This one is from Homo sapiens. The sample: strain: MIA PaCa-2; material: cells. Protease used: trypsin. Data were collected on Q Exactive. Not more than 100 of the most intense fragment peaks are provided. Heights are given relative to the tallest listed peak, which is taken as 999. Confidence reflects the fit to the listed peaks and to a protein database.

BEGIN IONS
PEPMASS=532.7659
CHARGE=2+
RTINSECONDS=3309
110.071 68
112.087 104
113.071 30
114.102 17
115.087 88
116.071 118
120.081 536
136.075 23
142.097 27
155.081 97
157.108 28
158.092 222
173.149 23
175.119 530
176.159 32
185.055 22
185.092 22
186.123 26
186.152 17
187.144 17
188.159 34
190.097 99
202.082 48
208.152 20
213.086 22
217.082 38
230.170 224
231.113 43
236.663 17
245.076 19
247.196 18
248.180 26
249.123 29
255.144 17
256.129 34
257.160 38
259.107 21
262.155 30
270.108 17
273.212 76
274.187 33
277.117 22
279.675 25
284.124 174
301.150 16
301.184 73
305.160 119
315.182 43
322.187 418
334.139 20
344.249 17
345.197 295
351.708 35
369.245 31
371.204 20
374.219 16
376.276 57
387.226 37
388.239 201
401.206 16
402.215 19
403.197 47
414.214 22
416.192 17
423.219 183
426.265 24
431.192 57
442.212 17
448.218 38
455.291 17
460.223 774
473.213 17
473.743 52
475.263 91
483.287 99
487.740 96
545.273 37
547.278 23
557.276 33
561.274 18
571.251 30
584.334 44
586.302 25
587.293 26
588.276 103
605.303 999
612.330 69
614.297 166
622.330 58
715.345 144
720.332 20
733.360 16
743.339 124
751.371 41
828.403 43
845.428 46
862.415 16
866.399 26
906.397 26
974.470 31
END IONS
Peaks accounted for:
* 175.12 = y(1)+
* 322.19 = y(2)+
* 605.30 = y(5)+
* 720.33 = y(6)+
* 345.20 = b(1)+
* 460.22 = b(2)+
* 557.28 = b(3)+
* 614.30 = b(4)+
* 743.34 = b(5)+
* 157.11 = y(1)-H2O+
* 158.09 = y(1)-NH3+
* 305.16 = y(2)-NH3+
* 587.29 = y(5)-H2O+
* 588.28 = y(5)-NH3+
* 442.21 = b(2)-H2O+
* 586.30 = a(4)+
* 715.35 = a(5)+
* 155.08 = int. PG
* 185.09 = int. DP-CO
* 213.09 = int. DP
* 249.12 = int. EF-CO
* 259.11 = int. EF-H2O
* 270.11 = int. DPG
* 277.12 = int. EF
* 284.12 = int. PGE
* 334.14 = int. GEF
* 431.19 = int. PGEF
* 112.09 = Imm-R-NH3
* 120.08 = Imm-F
* 230.17 = cleaved tag
Peptide call: (tmt)-DDPGEFR 0.99
Modifications: a TMT 6/10/11-plex tag on the N-terminus
Calculated mass: 1063.5137 Da
Precursor mass error: +3.3 ppm
Backbone bonds with an ion: 6 of 6
Taxon: Homo sapiens